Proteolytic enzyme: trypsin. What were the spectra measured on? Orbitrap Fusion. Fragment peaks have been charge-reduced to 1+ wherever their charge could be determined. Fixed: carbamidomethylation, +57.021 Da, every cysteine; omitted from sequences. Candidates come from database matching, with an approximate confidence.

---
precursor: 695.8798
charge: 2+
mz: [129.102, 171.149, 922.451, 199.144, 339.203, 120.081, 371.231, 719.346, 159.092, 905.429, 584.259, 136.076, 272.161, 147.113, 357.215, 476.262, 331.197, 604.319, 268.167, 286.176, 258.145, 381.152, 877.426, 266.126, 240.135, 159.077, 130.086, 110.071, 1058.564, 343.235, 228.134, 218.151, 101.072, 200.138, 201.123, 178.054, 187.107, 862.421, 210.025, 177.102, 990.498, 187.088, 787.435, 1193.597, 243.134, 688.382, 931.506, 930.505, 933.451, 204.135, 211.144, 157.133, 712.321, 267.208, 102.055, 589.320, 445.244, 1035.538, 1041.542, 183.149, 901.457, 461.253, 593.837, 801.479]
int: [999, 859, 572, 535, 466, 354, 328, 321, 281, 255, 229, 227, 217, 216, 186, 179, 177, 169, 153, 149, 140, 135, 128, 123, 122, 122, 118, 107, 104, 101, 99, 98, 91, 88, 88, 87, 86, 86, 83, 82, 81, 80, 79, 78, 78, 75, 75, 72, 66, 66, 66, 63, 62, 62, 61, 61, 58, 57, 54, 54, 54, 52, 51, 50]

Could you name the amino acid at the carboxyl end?
Lysine, i.e. K.

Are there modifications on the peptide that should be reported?
No, there is none to report.

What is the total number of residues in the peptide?
12 residues in total.

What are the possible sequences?
GFKQEIVEELAK (prob. 0.99)

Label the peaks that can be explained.
101.072 Q immonium; 102.055 E immonium; 120.081 F immonium; 129.102 y1-H2O; 130.086 y1-NH3; 147.113 y1; 177.102 a2; 187.088 b2-H2O; 200.138 y2-H2O; 201.123 y2-NH3; 218.151 y2; 461.253 b4; 589.320 y5; 593.837 y10²⁺; 688.382 y6; 801.479 y7; 930.505 y8; 931.506 b8; 1041.542 y9-NH3; 1058.564 y9